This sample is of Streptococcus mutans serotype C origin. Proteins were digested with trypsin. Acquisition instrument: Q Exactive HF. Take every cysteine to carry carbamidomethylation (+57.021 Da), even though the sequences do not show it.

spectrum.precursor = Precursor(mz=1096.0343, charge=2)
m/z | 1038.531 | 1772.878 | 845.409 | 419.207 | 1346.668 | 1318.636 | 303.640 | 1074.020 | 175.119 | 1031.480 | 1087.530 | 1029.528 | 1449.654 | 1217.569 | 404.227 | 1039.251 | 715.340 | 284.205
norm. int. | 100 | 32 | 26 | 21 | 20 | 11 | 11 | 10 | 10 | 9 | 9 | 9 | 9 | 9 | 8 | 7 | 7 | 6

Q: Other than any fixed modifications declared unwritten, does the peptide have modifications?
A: None.

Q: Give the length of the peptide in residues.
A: The peptide is 17 residues long.

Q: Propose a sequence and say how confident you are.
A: DFRPLLMTWWPSQETQR, 90%

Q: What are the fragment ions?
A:
y1+ 175.119
y3+ 404.227
y7+ 845.409
y8+ 1031.480
y9+ 1217.569
y10+ 1318.636
y11+ 1449.654
y14+ 1772.878
y16++ 1038.531
b3+ 419.207
b10+ 1346.668
y16-H2O++ 1029.528
p-NH3++ 1087.530